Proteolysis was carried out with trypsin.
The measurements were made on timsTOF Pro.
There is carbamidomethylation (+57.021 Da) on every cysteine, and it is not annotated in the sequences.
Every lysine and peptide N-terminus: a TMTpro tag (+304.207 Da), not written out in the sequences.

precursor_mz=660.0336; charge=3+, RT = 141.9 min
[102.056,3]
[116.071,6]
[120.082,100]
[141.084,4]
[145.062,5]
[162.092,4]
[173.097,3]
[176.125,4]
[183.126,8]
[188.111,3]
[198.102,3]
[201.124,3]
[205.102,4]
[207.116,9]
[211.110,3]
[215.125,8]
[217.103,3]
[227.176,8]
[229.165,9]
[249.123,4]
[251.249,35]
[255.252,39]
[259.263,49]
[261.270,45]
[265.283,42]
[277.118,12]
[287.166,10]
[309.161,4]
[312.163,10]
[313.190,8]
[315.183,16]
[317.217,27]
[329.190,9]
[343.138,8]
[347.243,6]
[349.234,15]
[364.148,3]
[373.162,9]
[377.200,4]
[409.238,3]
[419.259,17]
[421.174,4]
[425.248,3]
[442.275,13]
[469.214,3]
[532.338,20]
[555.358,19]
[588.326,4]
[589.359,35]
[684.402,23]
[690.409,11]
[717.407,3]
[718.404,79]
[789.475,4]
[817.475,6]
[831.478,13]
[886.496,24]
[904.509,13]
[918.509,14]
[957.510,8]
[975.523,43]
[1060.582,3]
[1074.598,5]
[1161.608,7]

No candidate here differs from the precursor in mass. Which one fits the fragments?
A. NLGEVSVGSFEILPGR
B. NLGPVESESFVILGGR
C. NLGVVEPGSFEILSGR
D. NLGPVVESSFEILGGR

(A)

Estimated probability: 0.99
Peak annotations:
102.056,imm. E
120.082,imm. F
145.062,int(GS)
227.176,int(IL)
249.123,int(FE-CO)
277.118,int(FE)
312.163,y(3)-NH3
329.190,y(3)
364.148,int(SFE)
419.259,b(1)
421.174,int(GSFE)
425.248,y(4)-NH3
442.275,y(4)
532.338,b(2)
555.358,y(5)
589.359,b(3)
684.402,y(6)
690.409,a(4)
718.404,b(4)
789.475,a(5)
817.475,b(5)
831.478,y(7)
886.496,b(6)-H2O
904.509,b(6)
918.509,y(8)
957.510,y(9)-H2O
975.523,y(9)
1060.582,b(8)
1074.598,y(10)
1161.608,y(11)